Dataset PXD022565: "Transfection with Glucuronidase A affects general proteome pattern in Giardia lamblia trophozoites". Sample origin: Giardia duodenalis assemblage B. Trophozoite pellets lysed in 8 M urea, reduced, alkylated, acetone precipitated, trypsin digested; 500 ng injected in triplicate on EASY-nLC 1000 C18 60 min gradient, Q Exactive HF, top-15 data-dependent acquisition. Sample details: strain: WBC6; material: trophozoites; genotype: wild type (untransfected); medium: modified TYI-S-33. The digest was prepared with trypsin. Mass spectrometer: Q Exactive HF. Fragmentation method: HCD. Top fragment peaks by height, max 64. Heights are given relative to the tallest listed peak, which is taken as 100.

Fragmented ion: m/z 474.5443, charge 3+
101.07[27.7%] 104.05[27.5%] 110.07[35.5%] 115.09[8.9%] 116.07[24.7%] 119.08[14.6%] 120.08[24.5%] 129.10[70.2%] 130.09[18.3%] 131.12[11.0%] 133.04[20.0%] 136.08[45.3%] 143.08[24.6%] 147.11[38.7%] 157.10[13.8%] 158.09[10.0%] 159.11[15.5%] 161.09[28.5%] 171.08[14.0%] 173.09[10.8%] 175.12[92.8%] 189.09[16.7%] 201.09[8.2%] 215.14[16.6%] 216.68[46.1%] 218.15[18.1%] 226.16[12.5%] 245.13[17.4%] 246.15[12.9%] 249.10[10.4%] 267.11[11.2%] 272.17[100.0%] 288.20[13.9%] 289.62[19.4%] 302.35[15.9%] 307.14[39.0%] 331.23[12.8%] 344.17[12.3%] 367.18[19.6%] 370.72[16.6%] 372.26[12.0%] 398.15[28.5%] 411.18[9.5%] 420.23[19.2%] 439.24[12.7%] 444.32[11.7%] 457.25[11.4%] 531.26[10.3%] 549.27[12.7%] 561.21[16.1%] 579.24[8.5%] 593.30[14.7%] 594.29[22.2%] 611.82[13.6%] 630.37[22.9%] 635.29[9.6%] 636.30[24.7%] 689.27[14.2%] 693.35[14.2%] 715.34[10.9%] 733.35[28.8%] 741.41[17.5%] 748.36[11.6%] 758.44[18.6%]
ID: MEHYQPSELC(cam)K
Estimated probability: 0.99
Competing matches: none close
Error: -0.3 ppm
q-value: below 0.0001
Peaks accounted for: {"y(1)-H2O+": 129.10, "Imm-Y": 136.08, "y(2)+": 307.14, "y(1)+": 147.11, "Imm-H": 110.07, "y(6)+": 733.35, "b(3)+": 398.15, "Imm-Q": 101.07, "Imm-M": 104.05, "y(5)+": 636.30, "Imm-C(cam)": 133.04, "y(6)++": 367.18, "y(3)+": 420.23, "y(1)-NH3+": 130.09, "b(4)+": 561.21, "b(5)+": 689.27, "y(4)+": 549.27, "y(6)-H2O+": 715.34, "y(4)-H2O+": 531.26}